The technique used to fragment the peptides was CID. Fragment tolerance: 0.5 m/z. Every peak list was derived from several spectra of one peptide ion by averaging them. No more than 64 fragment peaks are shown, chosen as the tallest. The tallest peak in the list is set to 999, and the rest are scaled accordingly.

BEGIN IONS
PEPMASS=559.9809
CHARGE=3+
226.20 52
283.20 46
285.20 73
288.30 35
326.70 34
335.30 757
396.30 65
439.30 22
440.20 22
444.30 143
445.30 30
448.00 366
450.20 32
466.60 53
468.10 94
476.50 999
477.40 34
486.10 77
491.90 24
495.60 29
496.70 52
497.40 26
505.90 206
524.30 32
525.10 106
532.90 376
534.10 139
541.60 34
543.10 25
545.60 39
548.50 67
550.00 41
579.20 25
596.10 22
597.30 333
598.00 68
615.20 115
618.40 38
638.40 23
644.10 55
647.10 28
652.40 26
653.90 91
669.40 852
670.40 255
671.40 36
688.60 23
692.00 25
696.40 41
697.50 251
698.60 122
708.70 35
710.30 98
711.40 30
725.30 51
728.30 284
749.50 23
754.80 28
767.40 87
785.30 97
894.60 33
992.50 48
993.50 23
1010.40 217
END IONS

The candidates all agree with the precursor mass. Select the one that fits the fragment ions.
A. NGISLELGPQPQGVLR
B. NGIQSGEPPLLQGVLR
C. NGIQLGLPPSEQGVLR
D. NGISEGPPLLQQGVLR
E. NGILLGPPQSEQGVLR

A; NGISLELGPQPQGVLR. Per candidate, the matched b and y ions number 12 for A, 8 for B, 7 for C, 5 for D and 4 for E.

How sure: 0.99
Fragment ions:
476.50 y9++
669.40 y6
335.30 y6++
532.90 y10++
448.00 y8++
597.30 y11++
670.40 y6 13C
697.50 y13++
444.30 y4
710.30 b7-NH3
468.10 y9-NH3++ or b5-NH3
653.90 y12++
767.40 b8-NH3
285.20 b3
288.30 y2
894.60 y8
711.40 b7-NH3 13C
445.30 y4 13C
652.40 y6-NH3